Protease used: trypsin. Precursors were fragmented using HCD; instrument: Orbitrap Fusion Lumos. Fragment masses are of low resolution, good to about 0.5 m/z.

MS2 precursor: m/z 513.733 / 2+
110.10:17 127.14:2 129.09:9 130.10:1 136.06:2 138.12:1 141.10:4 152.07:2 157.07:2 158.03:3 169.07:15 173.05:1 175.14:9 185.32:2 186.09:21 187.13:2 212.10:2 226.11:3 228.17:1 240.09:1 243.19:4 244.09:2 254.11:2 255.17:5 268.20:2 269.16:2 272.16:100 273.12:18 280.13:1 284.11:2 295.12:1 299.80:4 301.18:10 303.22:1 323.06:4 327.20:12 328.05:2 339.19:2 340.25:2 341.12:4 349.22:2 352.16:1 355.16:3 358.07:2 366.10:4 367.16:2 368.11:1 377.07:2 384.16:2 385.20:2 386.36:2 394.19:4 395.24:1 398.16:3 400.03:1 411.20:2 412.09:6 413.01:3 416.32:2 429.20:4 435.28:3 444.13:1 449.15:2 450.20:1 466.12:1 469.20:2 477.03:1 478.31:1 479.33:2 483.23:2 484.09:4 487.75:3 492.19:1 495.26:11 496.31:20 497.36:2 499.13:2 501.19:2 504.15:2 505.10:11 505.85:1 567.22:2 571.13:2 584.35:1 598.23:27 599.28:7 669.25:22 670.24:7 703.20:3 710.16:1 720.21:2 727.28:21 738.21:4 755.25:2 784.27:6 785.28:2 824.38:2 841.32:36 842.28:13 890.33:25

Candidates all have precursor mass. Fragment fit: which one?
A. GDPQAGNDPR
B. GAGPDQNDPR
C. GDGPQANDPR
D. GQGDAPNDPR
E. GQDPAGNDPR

Candidate D, GQGDAPNDPR.

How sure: 0.99
Fragment assignments: b2-NH3 at 169.07, y1 at 175.14, b2 at 186.09, b3-NH3 at 226.11, b3 at 243.19, y2-NH3 at 255.17, y2 at 272.16, b4-NH3 at 341.12, b5-H2O at 411.20, b5-NH3 at 412.09, b5 at 429.20, y4-H2O at 483.23, y4-NH3 at 484.09, y5 at 598.23, y5+i at 599.28, y6 at 669.25, y6+i at 670.24, a8 at 727.28, b8-NH3 at 738.21, b8 at 755.25, y7 at 784.27, y7+i at 785.28, y8 at 841.32, y8+i at 842.28